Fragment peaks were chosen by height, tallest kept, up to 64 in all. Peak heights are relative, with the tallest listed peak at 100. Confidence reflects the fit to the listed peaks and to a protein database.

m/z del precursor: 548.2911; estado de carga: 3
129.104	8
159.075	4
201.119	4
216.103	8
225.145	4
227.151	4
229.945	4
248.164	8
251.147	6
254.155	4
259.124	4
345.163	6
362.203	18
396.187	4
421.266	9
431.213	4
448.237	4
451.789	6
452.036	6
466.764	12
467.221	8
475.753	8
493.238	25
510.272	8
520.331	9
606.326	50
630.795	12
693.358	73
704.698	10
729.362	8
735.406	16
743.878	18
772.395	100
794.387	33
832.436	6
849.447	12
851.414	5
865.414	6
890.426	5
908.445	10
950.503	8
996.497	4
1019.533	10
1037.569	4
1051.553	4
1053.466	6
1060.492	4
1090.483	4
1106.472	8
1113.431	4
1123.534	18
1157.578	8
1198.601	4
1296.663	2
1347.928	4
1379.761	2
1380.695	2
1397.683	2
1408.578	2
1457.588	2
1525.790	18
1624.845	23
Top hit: VGLLHSQNTSLMNTK [99%]
Modifications: none; Molecular formula: C69H119N21O23S; Precursor error: +0.4 ppm; Share of listed intensity explained: 65%; Cleavages seen: 11 of 14; Stretches of unproven order: S6-Q7, T14-K15
Fragment matches: 248.164 (y2) | 362.203 (y3) | 493.238 (y4) | 606.326 (y5) | 693.358 (y6) | 908.445 (y8) | 1123.534 (y10) | 630.795 (y11^2+) | 743.878 (y13^2+) | 772.395 (y14^2+) | 520.331 (b5) | 735.406 (b7) | 849.447 (b8) | 950.503 (b9) | 475.753 (b9^2+) | 890.426 (y8-18) | 1525.790 (y14-18) | 832.436 (b8-17) | 1019.533 (b10-18) | 510.272 (b10-18^2+) | 129.104 (a2) | 251.147 (internal LH)

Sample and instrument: Species of origin: Dicentrarchus labrax. Conditions of this sample: run type: pooled QC. Proteins were subjected to digestion with trypsin. The instrument was TripleTOF 5600.